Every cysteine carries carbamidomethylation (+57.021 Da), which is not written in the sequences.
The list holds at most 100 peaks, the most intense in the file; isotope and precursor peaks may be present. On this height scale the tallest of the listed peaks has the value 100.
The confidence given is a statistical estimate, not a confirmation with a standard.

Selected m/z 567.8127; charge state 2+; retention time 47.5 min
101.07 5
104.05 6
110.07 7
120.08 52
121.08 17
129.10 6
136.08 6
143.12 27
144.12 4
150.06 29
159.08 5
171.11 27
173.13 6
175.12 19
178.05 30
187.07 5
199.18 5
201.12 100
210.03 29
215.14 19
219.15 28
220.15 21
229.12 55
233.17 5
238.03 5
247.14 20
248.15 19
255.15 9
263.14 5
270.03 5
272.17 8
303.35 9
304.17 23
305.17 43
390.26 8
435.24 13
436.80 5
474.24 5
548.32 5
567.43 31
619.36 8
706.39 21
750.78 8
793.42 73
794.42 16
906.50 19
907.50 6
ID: DLISSALYPR
ID confidence: 99%
Next best: none in contention
Theoretical neutral mass: 1133.6081 Da
Precursor error: +2.4 ppm
Share of listed intensity explained: 41%
Bonds covered: 8 of 9
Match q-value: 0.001
Order taken from the database: D1-L2
Peaks accounted for: 136.08 = immonium Y; 159.08 = internal SA; 175.12 = y1+; 201.12 = a2+; 229.12 = b2+; 255.15 = y2-NH3+; 272.17 = y2+; 435.24 = y3+; 548.32 = y4+; 619.36 = y5+; 706.39 = y6+; 793.42 = y7+; 794.42 = y7+ iso1; 906.50 = y8+; 907.50 = y8+ iso1

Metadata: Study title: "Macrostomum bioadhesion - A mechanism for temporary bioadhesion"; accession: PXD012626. The biological source of the sample is Macrostomum lignano. Sample details: strain: DV1; material: tail tissue; extract: deglycosylated. Digestion protease: trypsin. The instrument was Q Exactive, and the fragmentation method was HCD.